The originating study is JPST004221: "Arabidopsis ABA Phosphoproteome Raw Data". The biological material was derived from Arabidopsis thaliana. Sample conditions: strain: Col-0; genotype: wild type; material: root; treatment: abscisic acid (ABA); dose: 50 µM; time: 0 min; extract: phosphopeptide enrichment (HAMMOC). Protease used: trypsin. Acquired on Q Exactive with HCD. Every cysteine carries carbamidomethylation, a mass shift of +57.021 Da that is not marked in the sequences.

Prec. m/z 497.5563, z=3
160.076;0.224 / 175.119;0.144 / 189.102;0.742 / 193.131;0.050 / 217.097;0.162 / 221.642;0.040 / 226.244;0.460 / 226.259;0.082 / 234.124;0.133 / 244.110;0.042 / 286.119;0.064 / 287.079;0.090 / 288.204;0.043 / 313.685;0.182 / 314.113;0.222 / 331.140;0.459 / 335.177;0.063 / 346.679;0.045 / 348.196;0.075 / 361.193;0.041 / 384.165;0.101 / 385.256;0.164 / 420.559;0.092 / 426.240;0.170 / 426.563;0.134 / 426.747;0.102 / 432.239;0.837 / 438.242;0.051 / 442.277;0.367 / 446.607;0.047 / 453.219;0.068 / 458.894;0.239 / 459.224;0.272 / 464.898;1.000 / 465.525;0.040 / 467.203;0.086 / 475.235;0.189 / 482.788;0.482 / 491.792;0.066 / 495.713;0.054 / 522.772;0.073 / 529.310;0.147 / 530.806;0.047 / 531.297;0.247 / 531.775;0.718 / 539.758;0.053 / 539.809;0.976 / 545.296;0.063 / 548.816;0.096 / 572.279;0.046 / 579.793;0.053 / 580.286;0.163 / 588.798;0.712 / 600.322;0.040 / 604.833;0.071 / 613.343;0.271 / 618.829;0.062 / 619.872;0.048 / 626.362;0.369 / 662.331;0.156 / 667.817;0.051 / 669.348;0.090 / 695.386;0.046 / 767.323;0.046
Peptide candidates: {"S(ph)FNLRS(ph)PSGPIR": "high, 99%"}
Elemental formula: C58H97N19O23P2; Monoisotopic mass: 1489.6480 Da; Explained intensity: 58%; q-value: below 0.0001; Measured neutral mass: 1489.647 Da; Order not fixed by the main ion series: R5-S6
Peak labels:
160.076;0.224 ? / 175.119;0.144 y1 / 189.102;0.742 ? / 193.131;0.050 y3 2+ / 217.097;0.162 b2-H3PO4 / 221.642;0.040 y4 2+ / 226.244;0.460 ? / 226.259;0.082 ? / 234.124;0.133 ? / 244.110;0.042 ? / 286.119;0.064 ? / 287.079;0.090 a2 / 288.204;0.043 y2 / 313.685;0.182 y6 2+ / 314.113;0.222 ? / 331.140;0.459 b3-H3PO4 / 335.177;0.063 ? / 346.679;0.045 ? / 348.196;0.075 y7-H3PO4 2+ / 361.193;0.041 ? / 384.165;0.101 b6-H3PO4 2+ / 385.256;0.164 y3 / 420.559;0.092 ? / 426.240;0.170 ? / 426.563;0.134 ? / 426.747;0.102 ? / 432.239;0.837 ? / 438.242;0.051 ? / 442.277;0.367 y4 / 446.607;0.047 ? / 453.219;0.068 ? / 458.894;0.239 ? / 459.224;0.272 ? / 464.898;1.000 precursor-H3PO4 3+ / 465.525;0.040 ? / 467.203;0.086 ? / 475.235;0.189 y8 2+ / 482.788;0.482 y9-H3PO4 2+ / 491.792;0.066 ? / 495.713;0.054 ? / 522.772;0.073 y9-H2O 2+ / 529.310;0.147 y5 / 530.806;0.047 ? / 531.297;0.247 ? / 531.775;0.718 y9 2+ / 539.758;0.053 ? / 539.809;0.976 y10-H3PO4 2+ / 545.296;0.063 ? / 548.816;0.096 ? / 572.279;0.046 ? / 579.793;0.053 y10-H2O 2+ / 580.286;0.163 y10-NH3 2+ / 588.798;0.712 y10 2+ / 600.322;0.040 b5-H3PO4 / 604.833;0.071 ? / 613.343;0.271 y11-H3PO4 2+ / 618.829;0.062 ? / 619.872;0.048 ? / 626.362;0.369 y6 / 662.331;0.156 y11 2+ / 667.817;0.051 ? / 669.348;0.090 ? / 695.386;0.046 y7-H3PO4 / 767.323;0.046 b6-H3PO4